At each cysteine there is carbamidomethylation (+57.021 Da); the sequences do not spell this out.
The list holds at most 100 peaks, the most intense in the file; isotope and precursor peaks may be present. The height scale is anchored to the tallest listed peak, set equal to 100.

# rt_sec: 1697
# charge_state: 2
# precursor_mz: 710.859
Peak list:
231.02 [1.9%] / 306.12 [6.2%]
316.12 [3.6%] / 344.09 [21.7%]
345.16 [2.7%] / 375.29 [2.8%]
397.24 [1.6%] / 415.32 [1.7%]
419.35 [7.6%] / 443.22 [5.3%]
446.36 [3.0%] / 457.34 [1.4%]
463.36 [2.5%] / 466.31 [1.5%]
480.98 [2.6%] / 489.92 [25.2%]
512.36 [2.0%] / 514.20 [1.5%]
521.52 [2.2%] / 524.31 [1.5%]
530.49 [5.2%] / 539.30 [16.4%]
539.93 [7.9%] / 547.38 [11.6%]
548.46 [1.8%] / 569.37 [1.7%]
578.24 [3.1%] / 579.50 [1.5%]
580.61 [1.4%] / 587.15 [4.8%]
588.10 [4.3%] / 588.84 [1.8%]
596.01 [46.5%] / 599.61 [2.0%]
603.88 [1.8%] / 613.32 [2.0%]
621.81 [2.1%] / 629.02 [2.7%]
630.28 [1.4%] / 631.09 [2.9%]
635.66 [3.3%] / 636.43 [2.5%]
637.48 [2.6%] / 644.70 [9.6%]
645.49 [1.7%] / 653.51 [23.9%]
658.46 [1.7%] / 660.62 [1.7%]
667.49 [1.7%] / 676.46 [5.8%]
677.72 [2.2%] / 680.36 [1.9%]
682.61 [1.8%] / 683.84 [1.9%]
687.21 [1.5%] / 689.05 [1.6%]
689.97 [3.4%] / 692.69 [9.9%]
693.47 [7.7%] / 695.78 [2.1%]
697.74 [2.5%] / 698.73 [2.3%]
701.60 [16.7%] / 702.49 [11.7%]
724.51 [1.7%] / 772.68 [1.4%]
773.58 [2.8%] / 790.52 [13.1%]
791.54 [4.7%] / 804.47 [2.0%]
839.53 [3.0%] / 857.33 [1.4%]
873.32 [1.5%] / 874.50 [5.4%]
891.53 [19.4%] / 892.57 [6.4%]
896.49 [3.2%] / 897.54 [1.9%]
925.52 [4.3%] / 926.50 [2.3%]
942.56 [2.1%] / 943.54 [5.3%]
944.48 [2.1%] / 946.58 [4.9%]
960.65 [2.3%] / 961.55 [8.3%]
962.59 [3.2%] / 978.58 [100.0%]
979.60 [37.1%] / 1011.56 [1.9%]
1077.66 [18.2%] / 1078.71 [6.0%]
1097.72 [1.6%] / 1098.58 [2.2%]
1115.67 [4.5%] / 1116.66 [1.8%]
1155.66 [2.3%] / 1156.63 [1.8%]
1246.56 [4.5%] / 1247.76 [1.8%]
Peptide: DDLVSTNEKIMR - confident, 99%
Cleavages seen: 11 of 11
Protein's organism: Bacillus subtilis
Peak annotations: y2 306.12 | y3 419.35 | y4 547.38 | y5 676.46 | y6 790.52 | y7 891.53 | y7^2 446.36 | y8 978.58 | y8^2 489.92 | y9 1077.66 | y9^2 539.30 | y10^2 596.01 | y11^2 653.51 | b3 344.09 | b4 443.22 | b10 1115.67 | b11 1246.56 | y8-H2O 960.65 | y8-NH3 961.55 | y11-H2O^2 644.70 | b10-NH3 1098.58 | y4 M+1 548.46 | y6 M+1 791.54 | y7 M+1 892.57 | y8-NH3 M+1 962.59 | y8 M+1 979.60 | y9 M+1 1078.71 | b10 M+1 1116.66 | b11 M+1 1247.76

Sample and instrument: Origin (species): Bacillus subtilis subsp. subtilis str. 168. Recorded for this sample: strain: 168 trp+; material: cells (intracellular proteins); extract: Arg-C digest; method: LTQ Orbitrap Elite, CID. Fragmentation mode: CID. The fragment scans are low resolution (about ±0.5 m/z).